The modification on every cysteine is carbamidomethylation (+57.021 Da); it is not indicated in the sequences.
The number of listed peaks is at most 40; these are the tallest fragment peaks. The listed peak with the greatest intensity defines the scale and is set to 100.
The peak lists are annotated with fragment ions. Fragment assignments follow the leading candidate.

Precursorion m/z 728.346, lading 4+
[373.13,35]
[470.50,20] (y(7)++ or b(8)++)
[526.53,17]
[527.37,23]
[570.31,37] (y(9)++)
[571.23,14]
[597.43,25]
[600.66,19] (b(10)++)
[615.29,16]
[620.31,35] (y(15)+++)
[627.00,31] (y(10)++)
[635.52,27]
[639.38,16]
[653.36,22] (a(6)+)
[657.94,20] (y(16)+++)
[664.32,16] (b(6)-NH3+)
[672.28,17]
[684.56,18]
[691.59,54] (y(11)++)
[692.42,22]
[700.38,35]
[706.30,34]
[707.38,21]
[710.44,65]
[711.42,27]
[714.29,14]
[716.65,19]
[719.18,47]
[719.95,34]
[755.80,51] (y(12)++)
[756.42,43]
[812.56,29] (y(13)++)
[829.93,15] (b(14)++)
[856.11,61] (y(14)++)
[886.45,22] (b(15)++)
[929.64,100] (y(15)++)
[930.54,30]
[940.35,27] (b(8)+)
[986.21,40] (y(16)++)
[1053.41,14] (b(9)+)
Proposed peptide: NAEHNDCVIFSLEELSLHQQEIER
Probability: 0.90
Lower-ranked matches: none
Elemental formula: C123H192N36O44S
Calculated monoisotopic mass: 2909.3614 Da
Intensity explained: 51%
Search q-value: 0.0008
Residues the ladder does not order: N1-V8, S16-R24

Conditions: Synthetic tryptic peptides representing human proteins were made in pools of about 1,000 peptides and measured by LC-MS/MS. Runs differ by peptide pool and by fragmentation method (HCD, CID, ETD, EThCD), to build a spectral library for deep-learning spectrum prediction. Instrument: Orbitrap Fusion ETD; fragmentation: CID. Fragment masses are of low resolution, good to about 0.5 m/z. Origin: chemical peptide synthesis.